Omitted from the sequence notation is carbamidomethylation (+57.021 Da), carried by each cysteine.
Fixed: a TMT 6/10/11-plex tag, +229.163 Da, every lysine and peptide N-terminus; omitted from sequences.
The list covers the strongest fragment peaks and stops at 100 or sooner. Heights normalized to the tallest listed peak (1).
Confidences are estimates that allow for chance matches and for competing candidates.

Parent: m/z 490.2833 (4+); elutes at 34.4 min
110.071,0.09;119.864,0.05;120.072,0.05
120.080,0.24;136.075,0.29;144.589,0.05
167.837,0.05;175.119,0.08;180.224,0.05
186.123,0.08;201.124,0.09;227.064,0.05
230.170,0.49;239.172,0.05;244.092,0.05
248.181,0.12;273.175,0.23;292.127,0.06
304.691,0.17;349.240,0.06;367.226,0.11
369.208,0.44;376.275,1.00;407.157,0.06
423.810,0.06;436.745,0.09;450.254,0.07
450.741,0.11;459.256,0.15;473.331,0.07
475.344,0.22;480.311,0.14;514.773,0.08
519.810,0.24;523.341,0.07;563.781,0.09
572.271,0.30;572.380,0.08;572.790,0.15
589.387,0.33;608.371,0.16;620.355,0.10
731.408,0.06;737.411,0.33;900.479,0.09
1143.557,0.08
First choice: HLQEYQDLLNVK (prob. 99%)
Molecular formula: C83[13C]8H146N20[15N]2O25
Calculated monoisotopic mass: 1957.1039 Da
Precursor error: +0.1 ppm
Intensity explained: 62%
Cleavages seen: 10 of 11
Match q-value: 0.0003
Source protein: Glial fibrillary acidic protein (GFAP, P14136)
Protein's organism: Homo sapiens
Observed mass: 1957.104 Da
Peak annotations:
110.07  Imm-H
136.08  Imm-Y
230.17  tag ion
244.09  QD internal
292.13  YQ internal
304.69  b3 2+
367.23  b1
369.21  b4 2+
376.28  y1
407.16  YQD internal
450.74  b5 2+
475.34  y2
480.31  b2
514.77  b6 2+
563.78  b7-NH3 2+
589.39  y3
608.37  b3
737.41  b4
900.48  b5
1143.56  b7

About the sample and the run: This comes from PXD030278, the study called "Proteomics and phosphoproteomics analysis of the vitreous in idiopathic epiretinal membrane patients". Source species: Homo sapiens. Vitreous lysed with protease and phosphatase inhibitors, acetone-precipitated, trypsin-digested, TMT-labelled, high-pH RP fractionated into 9 fractions, IMAC phosphopeptide enrichment; nanoLC-MS/MS on Orbitrap Exploris 480 with FAIMS, DDA HCD. Sample conditions: material: vitreous humor. The protease used was trypsin. Acquisition: HCD on Orbitrap Exploris 480.